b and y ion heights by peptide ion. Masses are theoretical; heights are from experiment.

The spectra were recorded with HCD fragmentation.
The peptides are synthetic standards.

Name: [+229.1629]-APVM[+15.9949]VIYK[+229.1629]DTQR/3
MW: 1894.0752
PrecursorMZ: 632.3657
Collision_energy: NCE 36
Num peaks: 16
175.119 375 y1
301.207 999 b1
303.178 62 y2
404.225 874 y3
497.328 250 b3
519.252 62 y4
520.290 62 y6 2+
576.832 62 y7 2+
644.364 125 b4
688.922 62 b8 2+
743.432 125 b5
746.436 125 b9 2+
797.945 125 y11 2+
876.510 62 y5
1039.573 187 y6
1152.657 125 y7

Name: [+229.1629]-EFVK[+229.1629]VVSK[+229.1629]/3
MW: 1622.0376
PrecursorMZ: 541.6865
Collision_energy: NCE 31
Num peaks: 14
359.213 460 b1
376.276 330 y1
463.308 749 y2
481.807 679 b4 2+
506.281 220 b2
509.855 290 y5 2+
531.342 949 b5 2+
559.389 380 y6 2+
562.376 659 y3
580.876 909 b6 2+
605.350 260 b3
624.392 220 b7 2+
632.923 999 y7 2+
661.445 330 y4

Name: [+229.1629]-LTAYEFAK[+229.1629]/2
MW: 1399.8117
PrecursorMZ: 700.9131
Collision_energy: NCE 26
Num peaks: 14
343.254 839 b1
376.276 410 y1
444.302 350 b2
447.313 220 y2
515.339 440 b3
594.381 529 y3
678.402 430 b4
723.424 410 y4
807.445 440 b5
886.487 380 y5
954.513 280 b6
957.524 270 y6
1025.551 230 b7
1058.572 999 y7

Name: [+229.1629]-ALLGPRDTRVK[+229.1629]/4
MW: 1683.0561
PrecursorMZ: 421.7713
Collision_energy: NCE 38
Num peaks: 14
301.207 210 b1
316.226 20 y3 2+
366.750 999 y4 2+
376.276 220 y1
403.914 60 b9 3+
414.291 470 b2
419.279 90 b6 2+
424.264 40 y5 2+
461.959 10 y10 3+
475.344 150 y2
476.793 410 b7 2+
527.375 80 b3
579.351 20 y8 2+
584.397 100 b4

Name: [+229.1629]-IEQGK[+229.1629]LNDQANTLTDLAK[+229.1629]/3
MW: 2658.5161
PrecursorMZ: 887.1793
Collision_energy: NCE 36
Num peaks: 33
343.254 170 b1
376.276 470 y1
447.313 190 y2
472.297 150 b2
507.821 90 b5 2+
560.397 350 y3
564.363 40 b6 2+
600.355 70 b3
621.385 140 b7 2+
657.377 30 b4
675.424 190 y4
678.898 999 b8 2+
742.927 290 b9 2+
776.472 350 y5
778.446 220 b10 2+
835.467 300 b11 2+
885.991 260 b12 2+
889.556 130 y6
942.533 110 b13 2+
990.603 90 y7
993.057 50 b14 2+
1002.081 50 y14 2+
1030.591 70 y15 2+
1050.571 290 b15 2+
1094.620 40 y16 2+
1104.646 170 y8
1107.113 80 b16 2+
1142.631 110 b17 2+
1159.142 110 y17 2+
1175.683 130 y9
1303.742 180 y10
1356.789 60 b8
1484.847 50 b9

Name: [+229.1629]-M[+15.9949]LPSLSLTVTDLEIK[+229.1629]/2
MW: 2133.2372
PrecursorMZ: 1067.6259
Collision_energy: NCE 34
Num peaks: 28
376.276 999 y1
377.206 879 b1
489.360 609 y2
490.290 789 b2
587.342 30 b3
618.402 240 y3
674.374 70 b4
731.486 649 y4
787.459 130 b5
822.985 60 y13 2+
846.513 130 y5
874.491 80 b6
879.527 40 y14 2+
947.561 250 y6
987.575 70 b7
1046.630 140 y7
1088.622 40 b8
1147.677 170 y8
1187.691 30 b9
1260.761 80 y9
1288.738 10 b10
1347.793 150 y10
1403.765 50 b11
1460.877 30 y11
1516.849 20 b12
1547.909 20 y12
1644.962 170 y13
1758.046 20 y14

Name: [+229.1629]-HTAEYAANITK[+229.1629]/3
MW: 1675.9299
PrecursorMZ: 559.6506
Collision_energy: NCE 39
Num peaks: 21
184.118 10 b1 2+
234.642 90 b2 2+
270.161 100 b3 2+
334.682 539 b4 2+
367.229 150 b1
376.276 350 y1
416.214 509 b5 2+
451.732 260 b6 2+
468.277 120 b2
477.323 999 y2
487.251 30 b7 2+
539.314 180 b3
590.407 170 y3
668.357 679 b4
704.450 170 y4
775.488 60 y5
831.420 190 b5
846.525 30 y6
902.457 140 b6
973.494 60 b7
1087.537 60 b8

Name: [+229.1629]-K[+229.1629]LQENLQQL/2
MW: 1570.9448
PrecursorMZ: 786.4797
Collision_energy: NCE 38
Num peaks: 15
132.102 50 y1
260.160 60 y2
388.219 10 y3
479.310 300 b4 2+
536.332 999 b5 2+
587.428 150 b1
592.874 390 b6 2+
656.903 340 b7 2+
700.512 50 b2
720.932 60 b8 2+
828.571 50 b3
957.613 50 b4
1071.656 130 b5
1184.740 50 b6
1312.799 20 b7

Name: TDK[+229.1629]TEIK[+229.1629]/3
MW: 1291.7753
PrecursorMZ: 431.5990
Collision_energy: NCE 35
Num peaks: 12
217.082 190 b2
287.674 90 b3 2+
376.276 999 y1
459.261 20 b6 2+
489.360 979 y2
538.858 130 y5 2+
574.340 270 b3
596.371 40 y6 2+
618.402 210 y3
675.387 70 b4
719.450 70 y4
804.430 70 b5

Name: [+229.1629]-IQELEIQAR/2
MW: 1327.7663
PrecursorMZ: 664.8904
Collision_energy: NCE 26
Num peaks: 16
175.119 320 y1
246.156 50 y2
343.254 599 b1
374.215 60 y3
471.313 150 b2
487.299 539 y4
600.355 290 b3
616.341 90 y5
713.440 170 b4
729.425 270 y6
842.482 999 b5
858.468 170 y7
955.566 330 b6
986.527 729 y8
1083.625 290 b7
1154.662 240 b8

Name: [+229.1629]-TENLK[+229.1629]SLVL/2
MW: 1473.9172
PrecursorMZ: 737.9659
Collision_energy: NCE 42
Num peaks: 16
132.102 10 y1
231.170 170 y2
331.218 420 b1
460.260 440 b2
522.826 500 b5 2+
566.342 999 b6 2+
574.303 619 b3
622.884 490 b7 2+
672.419 200 b8 2+
687.387 320 b4
788.544 130 y5
901.628 50 y6
1015.671 60 y7
1044.645 30 b5
1131.677 20 b6
1144.714 40 y8

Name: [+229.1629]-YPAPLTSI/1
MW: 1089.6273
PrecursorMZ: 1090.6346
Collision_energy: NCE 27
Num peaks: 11
320.182 40 y3
393.234 809 b1
490.286 100 b2
530.318 579 y5
561.323 909 b3
601.356 40 y6
658.376 20 b4
698.408 999 y7
771.460 320 b5
872.508 260 b6
959.540 150 b7